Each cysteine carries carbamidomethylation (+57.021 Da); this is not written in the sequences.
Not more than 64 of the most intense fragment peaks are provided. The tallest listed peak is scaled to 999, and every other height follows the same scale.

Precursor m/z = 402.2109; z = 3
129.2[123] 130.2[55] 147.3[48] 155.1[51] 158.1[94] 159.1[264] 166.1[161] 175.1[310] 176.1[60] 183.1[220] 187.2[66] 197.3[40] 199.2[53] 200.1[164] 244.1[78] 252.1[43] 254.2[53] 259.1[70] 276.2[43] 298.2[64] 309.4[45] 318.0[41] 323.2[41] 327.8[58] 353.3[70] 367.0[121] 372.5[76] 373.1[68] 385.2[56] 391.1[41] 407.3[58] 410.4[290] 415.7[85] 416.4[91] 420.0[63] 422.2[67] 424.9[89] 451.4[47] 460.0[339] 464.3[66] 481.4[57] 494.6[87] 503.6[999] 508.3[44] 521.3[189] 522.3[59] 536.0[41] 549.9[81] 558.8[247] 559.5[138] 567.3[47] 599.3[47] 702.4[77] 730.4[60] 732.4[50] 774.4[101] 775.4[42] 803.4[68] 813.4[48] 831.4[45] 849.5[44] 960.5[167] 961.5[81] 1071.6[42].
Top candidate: MLEENTNILK
Est. probability: 95%
Mods: none | Intensity explained: 25% | Bonds covered: 4 of 9 | Taxon: Homo sapiens | Measured neutral mass: 1203.611 Da
Assigned peaks:
129.2[123][y1-H2O] 130.2[55][unassigned] 147.3[48][y1] 155.1[51][unassigned] 158.1[94][unassigned] 159.1[264][unassigned] 166.1[161][unassigned] 175.1[310][unassigned] 176.1[60][unassigned] 183.1[220][unassigned] 187.2[66][unassigned] 197.3[40][unassigned] 199.2[53][unassigned] 200.1[164][unassigned] 244.1[78][unassigned] 252.1[43][unassigned] 254.2[53][unassigned] 259.1[70][unassigned] 276.2[43][unassigned] 298.2[64][unassigned] 309.4[45][unassigned] 318.0[41][unassigned] 323.2[41][unassigned] 327.8[58][unassigned] 353.3[70][unassigned] 367.0[121][unassigned] 372.5[76][unassigned] 373.1[68][unassigned] 385.2[56][unassigned] 391.1[41][unassigned] 407.3[58][unassigned] 410.4[290][unassigned] 415.7[85][unassigned] 416.4[91][y7^2] 420.0[63][unassigned] 422.2[67][unassigned] 424.9[89][unassigned] 451.4[47][unassigned] 460.0[339][unassigned] 464.3[66][unassigned] 481.4[57][unassigned] 494.6[87][unassigned] 503.6[999][b4] 508.3[44][unassigned] 521.3[189][unassigned] 522.3[59][unassigned] 536.0[41][unassigned] 549.9[81][unassigned] 558.8[247][unassigned] 559.5[138][unassigned] 567.3[47][unassigned] 599.3[47][b5-H2O] 702.4[77][y6] 730.4[60][unassigned] 732.4[50][unassigned] 774.4[101][unassigned] 775.4[42][unassigned] 803.4[68][unassigned] 813.4[48][unassigned] 831.4[45][y7] 849.5[44][unassigned] 960.5[167][y8] 961.5[81][y8 M+1] 1071.6[42][unassigned].

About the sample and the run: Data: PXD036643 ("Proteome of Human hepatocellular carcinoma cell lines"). The sample comes from Homo sapiens. The sample: run type: fraction series; strain: HCCLM3; material: cultured cells; health: hepatocellular carcinoma; medium: DMEM with 10% fetal bovine serum; extract: whole-cell lysate tryptic peptides, high-pH reversed-phase fractionated; fraction: 3. The digesting enzyme was trypsin. For these measurements the instrument was Q Exactive HF and fragmentation was done by HCD. Fragment masses are of low resolution, good to about 0.5 m/z.